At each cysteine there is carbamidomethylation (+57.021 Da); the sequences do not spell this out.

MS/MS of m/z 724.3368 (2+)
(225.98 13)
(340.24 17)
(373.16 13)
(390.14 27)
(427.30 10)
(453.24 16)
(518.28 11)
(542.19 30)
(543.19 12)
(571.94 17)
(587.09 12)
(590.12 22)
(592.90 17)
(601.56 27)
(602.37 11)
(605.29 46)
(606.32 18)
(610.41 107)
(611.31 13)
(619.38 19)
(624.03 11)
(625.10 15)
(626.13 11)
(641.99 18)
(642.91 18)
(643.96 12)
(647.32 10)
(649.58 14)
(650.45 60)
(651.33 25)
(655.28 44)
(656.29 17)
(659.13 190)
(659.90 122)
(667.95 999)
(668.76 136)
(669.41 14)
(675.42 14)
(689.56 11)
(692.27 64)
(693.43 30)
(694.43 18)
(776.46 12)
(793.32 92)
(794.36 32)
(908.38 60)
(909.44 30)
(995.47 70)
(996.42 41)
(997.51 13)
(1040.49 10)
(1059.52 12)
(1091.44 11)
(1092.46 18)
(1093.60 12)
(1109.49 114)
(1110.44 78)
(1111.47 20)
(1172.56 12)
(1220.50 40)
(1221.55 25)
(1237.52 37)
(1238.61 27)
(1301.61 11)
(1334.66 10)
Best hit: IPQNSDTSSQNEK - 99%
Elemental formula: C57H94N18O26
Monoisotopic mass: 1446.6587 Da
Cleavages seen: 9 of 12
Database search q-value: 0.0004
Observed mass: 1446.659 Da
Order taken from the database: S9-Q10, N11-K13
Marked peaks:
y3 +NEK: 390.14
y5 +SQ: 605.29
y6 +S: 692.27
y7 +T: 793.32
y8 +D: 908.38
y9 +S: 995.47
y10 +N: 1109.49
y11 +Q: 1237.52
y12^2 +P: 667.95
b6: 655.28
y11-17: 1220.50
y11-18^2: 610.41
y12-18^2 or y12-17^2: 659.13
y5 isotope: 606.32
b6 isotope: 656.29
y6 isotope: 693.43
y7 isotope: 794.36
y8 isotope: 909.44
y9 isotope: 996.42
y10 isotope: 1110.44
y11-17 isotope: 1221.55
y11 isotope: 1238.61

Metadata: The study's record names Mesomycoplasma hyopneumoniae 232 and Mycoplasma feriruminatoris. Washed cell pellets lysed in urea or SDS (FASP) buffer, reduced, alkylated, digested with Lys-C then trypsin, C18 desalted; nanoLC C18 120 min gradient on LTQ-Orbitrap Velos Pro, positive DDA top-20 CID. Recorded for this sample: strain: 232; material: cells; medium: Hayflick medium without glucose with 0.5% sodium pyruvate; time: 48 h growth. Digestion was done with trypsin. Instrument = LTQ Orbitrap Velos; fragmentation = CID. The fragment scans are low resolution (about ±0.5 m/z).